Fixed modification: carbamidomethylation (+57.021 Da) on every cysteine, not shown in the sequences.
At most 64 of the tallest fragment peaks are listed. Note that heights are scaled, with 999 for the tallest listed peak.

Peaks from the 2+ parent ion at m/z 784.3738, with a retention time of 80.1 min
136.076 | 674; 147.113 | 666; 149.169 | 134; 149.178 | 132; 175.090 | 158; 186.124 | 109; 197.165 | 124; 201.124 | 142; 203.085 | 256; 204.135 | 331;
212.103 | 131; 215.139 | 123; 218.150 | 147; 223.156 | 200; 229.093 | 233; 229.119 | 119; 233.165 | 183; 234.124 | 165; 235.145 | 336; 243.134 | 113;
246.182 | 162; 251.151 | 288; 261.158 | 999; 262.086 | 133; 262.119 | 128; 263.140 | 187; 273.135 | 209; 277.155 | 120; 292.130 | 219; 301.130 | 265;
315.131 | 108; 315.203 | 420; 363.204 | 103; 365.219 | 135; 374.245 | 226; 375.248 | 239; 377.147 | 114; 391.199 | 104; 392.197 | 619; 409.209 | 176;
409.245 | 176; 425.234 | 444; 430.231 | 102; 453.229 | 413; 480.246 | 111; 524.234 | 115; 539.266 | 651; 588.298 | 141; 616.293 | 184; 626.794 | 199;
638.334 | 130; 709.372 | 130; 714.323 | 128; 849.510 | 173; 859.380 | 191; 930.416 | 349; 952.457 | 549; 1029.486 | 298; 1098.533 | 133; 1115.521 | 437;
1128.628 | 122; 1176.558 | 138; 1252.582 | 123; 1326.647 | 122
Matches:
- MALHYGADAVFMGGK (99%)
Modifications: none
Calculated monoisotopic mass: 1566.7323 Da
Mass error: +0.5 ppm
Intensity explained: 63%
Bonds covered: 11 of 14
Source protein: Peptidase, U32 family (yegQ, D5RCV1)
Protein's organism: Fusobacterium nucleatum
Order not shown by the fragments: M1-A2, G6-D8
Explained peaks:
136.08: Imm-Y
147.11: y1
175.09: a2
186.12: y2-H2O
203.09: b2
204.14: y2
223.16: internal LH-CO
251.15: internal LH
261.16: y3
273.14: internal HY-CO
292.13: internal YGA
301.13: internal HY
315.13: internal GADA
392.20: y4
425.23: a4
453.23: b4
539.27: y5
588.30: a5
616.29: b5
626.79: y12^2
638.33: y6
709.37: y7
859.38: b8
930.42: b9
952.46: y10
1029.49: b10
1115.52: y11
1176.56: b11
1252.58: y12

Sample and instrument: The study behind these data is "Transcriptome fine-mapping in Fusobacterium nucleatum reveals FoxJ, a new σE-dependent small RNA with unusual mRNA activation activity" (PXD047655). organism=Fusobacterium nucleatum subsp. nucleatum ATCC 23726. Recorded for this sample: strain: ATCC 23726; material: cells; genome: NZ_CP028109.1. The protease used was trypsin. These are HCD spectra acquired on Orbitrap Fusion.